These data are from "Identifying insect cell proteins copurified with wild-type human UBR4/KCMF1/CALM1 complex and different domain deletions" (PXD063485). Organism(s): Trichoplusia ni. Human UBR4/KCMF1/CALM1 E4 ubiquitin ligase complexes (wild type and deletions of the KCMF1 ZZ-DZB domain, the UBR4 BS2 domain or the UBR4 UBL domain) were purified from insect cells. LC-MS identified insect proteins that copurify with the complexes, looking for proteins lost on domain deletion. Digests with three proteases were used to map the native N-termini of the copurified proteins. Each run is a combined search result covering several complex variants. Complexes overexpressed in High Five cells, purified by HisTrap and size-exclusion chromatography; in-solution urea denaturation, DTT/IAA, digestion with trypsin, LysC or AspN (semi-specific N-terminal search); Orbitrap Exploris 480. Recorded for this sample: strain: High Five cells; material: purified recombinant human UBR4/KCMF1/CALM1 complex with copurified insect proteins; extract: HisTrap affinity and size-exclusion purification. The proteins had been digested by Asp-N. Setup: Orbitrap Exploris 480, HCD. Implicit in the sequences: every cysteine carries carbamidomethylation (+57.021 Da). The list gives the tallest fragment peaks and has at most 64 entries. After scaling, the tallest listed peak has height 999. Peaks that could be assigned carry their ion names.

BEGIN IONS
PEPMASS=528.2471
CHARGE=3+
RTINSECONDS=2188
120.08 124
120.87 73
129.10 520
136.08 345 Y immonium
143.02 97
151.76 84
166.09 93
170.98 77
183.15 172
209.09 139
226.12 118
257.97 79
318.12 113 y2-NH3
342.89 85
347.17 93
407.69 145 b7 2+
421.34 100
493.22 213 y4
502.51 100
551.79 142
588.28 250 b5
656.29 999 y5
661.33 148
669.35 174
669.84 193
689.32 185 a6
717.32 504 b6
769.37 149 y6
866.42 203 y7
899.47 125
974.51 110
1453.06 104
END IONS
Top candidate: DSRTQEPIYSARC
Posterior probability: 90%
Next best: none
Modifications: only the fixed ones
Molecular formula: C64H103N21O24S
Calculated mass: 1581.7206 Da
Error: -0.7 ppm
Matched intensity: 51%
Organism: Trichoplusia ni
Neutral mass: 1581.719 Da
Residues the ladder does not order: D1-Q5, S10-C13